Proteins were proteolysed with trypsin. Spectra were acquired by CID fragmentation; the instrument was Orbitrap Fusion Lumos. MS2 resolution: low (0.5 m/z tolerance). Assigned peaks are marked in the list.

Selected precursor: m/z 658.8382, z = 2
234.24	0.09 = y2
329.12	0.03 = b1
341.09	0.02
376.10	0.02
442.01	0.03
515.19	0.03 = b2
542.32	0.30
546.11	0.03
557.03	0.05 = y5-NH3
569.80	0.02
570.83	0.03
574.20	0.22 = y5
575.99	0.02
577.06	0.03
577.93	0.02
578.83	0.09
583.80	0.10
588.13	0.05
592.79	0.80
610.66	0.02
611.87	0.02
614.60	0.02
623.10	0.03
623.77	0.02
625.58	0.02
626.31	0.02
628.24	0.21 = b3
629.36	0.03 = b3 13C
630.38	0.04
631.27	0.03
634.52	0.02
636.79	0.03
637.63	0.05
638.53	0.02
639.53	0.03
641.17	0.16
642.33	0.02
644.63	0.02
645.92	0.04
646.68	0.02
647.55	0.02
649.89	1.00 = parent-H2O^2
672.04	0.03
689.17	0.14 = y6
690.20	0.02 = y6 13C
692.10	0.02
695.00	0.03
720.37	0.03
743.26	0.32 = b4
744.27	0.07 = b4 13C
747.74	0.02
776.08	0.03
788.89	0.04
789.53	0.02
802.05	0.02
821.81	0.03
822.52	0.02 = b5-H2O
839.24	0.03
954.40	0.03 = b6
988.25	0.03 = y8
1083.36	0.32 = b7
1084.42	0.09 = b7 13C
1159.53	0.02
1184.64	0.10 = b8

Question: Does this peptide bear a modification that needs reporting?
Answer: Yes, specifically a TMT 6/10/11-plex tag on the N-terminus.

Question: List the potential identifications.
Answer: [+229.1629]-VWLDPNETN, probability 99%

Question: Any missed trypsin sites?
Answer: Missed sites: 0.